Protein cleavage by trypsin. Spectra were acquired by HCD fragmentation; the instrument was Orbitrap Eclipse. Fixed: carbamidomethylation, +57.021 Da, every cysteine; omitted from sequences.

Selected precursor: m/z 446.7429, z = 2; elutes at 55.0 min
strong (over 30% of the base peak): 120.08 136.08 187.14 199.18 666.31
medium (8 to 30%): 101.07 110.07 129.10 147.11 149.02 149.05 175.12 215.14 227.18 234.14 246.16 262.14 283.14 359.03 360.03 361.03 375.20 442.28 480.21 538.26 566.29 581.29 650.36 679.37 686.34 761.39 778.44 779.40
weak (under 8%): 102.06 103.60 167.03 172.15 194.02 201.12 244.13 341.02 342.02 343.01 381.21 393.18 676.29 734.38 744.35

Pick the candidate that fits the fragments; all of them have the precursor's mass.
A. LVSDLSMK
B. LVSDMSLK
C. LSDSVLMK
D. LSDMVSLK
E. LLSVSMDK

Choice E, LLSVSMDK. Series b and y, matched ions: 2 for A, 2 for B, 3 for C, 3 for D and 7 for E.

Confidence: 99%
Fragment ions: y_6 at 666.31 | a_2 at 199.18 | y_7 at 779.40 | y_1 at 147.11 | y_4 at 480.21 | b_2 at 227.18 | y_2 at 262.14 | y_1-18 at 129.10 | y_7-18 at 761.39 | y_3 at 393.18 | y_2-18 at 244.13
Likely interfering peptide: RLTAEDLYEAR [z=3] - y_1 at 175.12 | y_2 at 246.16 | y_3 at 375.20 | b_4 at 442.28 | y_4 at 538.26 | b_6 at 686.34